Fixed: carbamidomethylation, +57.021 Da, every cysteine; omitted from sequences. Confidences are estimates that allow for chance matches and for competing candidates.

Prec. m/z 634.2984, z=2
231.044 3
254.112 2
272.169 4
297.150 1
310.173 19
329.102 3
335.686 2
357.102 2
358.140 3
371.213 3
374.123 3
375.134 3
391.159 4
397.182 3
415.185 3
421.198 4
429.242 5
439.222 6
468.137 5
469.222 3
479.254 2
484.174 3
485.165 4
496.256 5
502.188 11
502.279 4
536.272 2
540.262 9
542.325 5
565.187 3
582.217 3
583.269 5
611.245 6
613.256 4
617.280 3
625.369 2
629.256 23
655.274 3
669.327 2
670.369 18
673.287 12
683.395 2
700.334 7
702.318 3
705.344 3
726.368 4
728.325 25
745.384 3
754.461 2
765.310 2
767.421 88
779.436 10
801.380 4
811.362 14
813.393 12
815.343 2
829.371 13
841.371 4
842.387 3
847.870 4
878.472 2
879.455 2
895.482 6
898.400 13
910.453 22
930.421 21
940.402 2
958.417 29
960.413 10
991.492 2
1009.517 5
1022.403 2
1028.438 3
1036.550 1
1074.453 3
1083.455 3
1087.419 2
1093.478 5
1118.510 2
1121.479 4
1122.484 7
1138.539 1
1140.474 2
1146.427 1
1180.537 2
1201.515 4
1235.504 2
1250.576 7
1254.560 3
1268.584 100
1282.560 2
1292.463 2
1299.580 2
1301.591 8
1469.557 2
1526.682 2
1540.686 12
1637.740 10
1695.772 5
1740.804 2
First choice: M[Oxidation]E[Dehydrated]VPSSVTEYK
Assignment confidence: probable, 90%
Molecular formula: C55H86N12O20S | Calculated mass: 1266.5802 Da | Explained intensity: 33% | Cleavages seen: 9 of 10 | Source protein: Mannose-6-phosphate isomerase (Mpi, Q924M7) | Precursor neutral mass: 1266.582 Da
Interpreted peaks: 310.173: y2 +YK, 439.222: y3 +E, 540.262: y4 +T, 726.368: y6 +SV, 813.393: y7 +S, 910.453: y8 +P, 1009.517: y9 +V, 358.140: b3 +M[Oxidation]E[Dehydrated]V, 629.256: b6 +PSS, 728.325: b7 +V, 829.371: b8 +T, 958.417: b9 +E, 1121.479: b10 +Y, 991.492: y9-H2O, 496.256: y9-H2O 2+, 611.245: b6-H2O, 811.362: b8-H2O, 940.402: b9-H2O, 700.334: a7, 801.380: a8, 930.421: a9, 1093.478: a10

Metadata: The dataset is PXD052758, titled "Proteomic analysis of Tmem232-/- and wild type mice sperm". Biological source: Mus musculus. Sample details: material: sperm from caudal epididymis; time: 8 weeks old; multiplexed genotypes: Tmem232 knockout and wild type. Digestion of the proteins employed trypsin. Which instrument? timsTOF Pro. Fragment m/z values are singly charged equivalents where a charge could be assigned, and as recorded otherwise.